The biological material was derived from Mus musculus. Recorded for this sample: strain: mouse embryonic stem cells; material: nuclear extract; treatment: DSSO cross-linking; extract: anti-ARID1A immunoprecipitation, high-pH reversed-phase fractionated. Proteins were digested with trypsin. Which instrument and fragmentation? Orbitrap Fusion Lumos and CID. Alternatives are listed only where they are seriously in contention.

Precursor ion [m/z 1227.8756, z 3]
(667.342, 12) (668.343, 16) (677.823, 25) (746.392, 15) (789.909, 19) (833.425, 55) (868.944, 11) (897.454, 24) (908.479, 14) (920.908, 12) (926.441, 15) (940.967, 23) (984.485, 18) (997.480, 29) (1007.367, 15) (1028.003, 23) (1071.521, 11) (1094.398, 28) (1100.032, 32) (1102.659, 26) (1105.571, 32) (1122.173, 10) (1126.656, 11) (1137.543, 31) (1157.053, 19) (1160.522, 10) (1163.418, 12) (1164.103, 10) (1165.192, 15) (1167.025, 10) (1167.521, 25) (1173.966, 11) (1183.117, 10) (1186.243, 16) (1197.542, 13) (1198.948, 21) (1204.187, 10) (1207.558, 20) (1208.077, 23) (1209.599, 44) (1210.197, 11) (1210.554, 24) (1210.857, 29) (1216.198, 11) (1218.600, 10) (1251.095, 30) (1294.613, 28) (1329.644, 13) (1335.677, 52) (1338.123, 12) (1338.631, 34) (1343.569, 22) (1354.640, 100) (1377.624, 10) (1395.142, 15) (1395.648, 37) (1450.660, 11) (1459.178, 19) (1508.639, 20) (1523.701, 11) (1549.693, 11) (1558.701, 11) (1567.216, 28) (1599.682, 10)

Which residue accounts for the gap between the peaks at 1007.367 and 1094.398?
Gap of 87.031 observed, consistent with residue mass 87.032 for serine (S).

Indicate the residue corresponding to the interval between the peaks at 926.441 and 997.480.
Spacing 71.039 -> alanine (A), residue mass 71.037.

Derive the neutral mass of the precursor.
It comes to 3680.605 Da, via (m/z − 1.00728) × 3.

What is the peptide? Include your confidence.
[Acetyl]-M[Oxidation]ETESEQNSSSTNGSSSSGASSRPQIAQMSLYER [99%]

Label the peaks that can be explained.
y(14)++ = 833.425, y(11) = 1335.677, y(27)++ 13C = 1395.648, y(26)++ 13C = 1338.631, y(21)++ = 1100.032, y(24)++ = 1251.095, y(8) = 997.480, b(9) = 1094.398, y(30)++ = 1567.216, y(25)++ = 1294.613, y(16)++ = 897.454, y(19)++ = 1028.003, y(17)++ = 940.967, y(13)++ = 789.909, y(22)++ = 1157.053, y(28)++ = 1459.178, y(18)++ = 984.485, y(11)++ = 668.343, y(27)++ = 1395.142, y(12)++ = 746.392, y(7) = 926.441, b(8) = 1007.367, y(5) = 667.342, y(26)++ = 1338.123, b(10)-H2O = 1163.418, b(23)++ = 1173.966, y(15)++ = 868.944, y(30)-NH3++ = 1558.701, y(29)++ = 1523.701, y(28)-NH3++ = 1450.660, y(20)++ = 1071.521, b(31)-NH3++ = 1599.682